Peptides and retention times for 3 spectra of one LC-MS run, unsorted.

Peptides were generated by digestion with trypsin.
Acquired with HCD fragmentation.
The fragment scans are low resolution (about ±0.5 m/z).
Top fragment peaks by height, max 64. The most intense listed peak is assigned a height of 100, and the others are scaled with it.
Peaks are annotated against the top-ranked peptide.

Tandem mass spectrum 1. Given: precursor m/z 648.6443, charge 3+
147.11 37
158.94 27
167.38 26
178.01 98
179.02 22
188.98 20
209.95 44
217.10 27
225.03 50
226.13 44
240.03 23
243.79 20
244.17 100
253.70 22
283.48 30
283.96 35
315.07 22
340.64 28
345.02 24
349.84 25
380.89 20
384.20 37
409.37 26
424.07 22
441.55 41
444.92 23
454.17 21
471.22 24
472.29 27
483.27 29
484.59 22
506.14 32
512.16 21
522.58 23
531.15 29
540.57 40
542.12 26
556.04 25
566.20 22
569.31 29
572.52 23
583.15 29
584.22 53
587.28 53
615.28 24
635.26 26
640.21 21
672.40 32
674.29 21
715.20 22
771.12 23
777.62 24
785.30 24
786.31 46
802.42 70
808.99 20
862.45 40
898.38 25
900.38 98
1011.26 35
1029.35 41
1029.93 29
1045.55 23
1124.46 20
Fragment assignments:
- 147.11: y1+
- 225.03: b2+
- 244.17: y2+
- 349.84: b6++
- 483.27: b4+
- 506.14: b9-H2O++
- 531.15: y14+++
- 566.20: b5-H2O+
- 569.31: y5-H2O+
- 584.22: b5+
- 587.28: y5+
- 785.30: b7+
- 802.42: y7+
- 900.38: b8+
- 1029.35: b9+
- 1124.46: b10-H2O+
Peptide call: HSEETNSDELSKELTPK (prob. 0.99)
RT (min): 35.3

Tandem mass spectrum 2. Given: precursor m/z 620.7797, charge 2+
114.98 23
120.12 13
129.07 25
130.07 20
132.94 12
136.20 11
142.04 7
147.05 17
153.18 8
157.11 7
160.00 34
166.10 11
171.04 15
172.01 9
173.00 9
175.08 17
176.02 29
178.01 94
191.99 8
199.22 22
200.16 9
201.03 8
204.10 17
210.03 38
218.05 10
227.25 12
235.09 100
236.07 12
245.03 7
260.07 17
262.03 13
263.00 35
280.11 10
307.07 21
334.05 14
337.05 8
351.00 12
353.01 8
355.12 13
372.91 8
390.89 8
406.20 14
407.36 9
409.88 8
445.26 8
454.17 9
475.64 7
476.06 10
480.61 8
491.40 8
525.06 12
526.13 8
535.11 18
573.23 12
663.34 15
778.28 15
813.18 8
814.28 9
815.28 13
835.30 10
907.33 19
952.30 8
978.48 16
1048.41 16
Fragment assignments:
- 120.12: Imm-F
- 129.07: y1-H2O+
- 147.05: y1+
- 235.09: a2+
- 245.03: b2-H2O+
- 263.00: b2+
- 307.07: y2+
- 334.05: b3+
- 406.20: y3+
- 454.17: y7++
- 535.11: y4+
- 663.34: y5+
- 778.28: y6+
- 835.30: b7+
- 907.33: y7+
- 978.48: y8+
Peptide call: DFAEDKEVC(cam)K (prob. 0.99)
RT (min): 25.0

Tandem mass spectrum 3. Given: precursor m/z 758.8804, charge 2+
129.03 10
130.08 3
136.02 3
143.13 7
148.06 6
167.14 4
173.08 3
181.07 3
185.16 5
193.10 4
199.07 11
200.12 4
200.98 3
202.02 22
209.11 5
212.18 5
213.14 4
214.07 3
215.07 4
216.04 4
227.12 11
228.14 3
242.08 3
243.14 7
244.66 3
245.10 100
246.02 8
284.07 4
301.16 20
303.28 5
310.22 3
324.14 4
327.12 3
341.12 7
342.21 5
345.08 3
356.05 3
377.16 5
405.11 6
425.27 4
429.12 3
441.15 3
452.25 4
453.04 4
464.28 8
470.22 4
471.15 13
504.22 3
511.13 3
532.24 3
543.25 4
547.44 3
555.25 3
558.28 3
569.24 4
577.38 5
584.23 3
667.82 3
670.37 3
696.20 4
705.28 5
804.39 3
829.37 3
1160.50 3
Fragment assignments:
- 136.02: Imm-Y
- 148.06: y1+
- 185.16: b2-NH3+
- 202.02: b2+
- 227.12: y2-H2O+
- 245.10: y2+
- 284.07: b3-NH3+
- 301.16: b3+
- 356.05: y3-H2O+
- 464.28: b4+
- 471.15: y4+
- 577.38: b5+
- 705.28: b6+
- 804.39: b7+
Peptide call: SNVYLQVLEPEPE (prob. 0.99)
RT (min): 67.2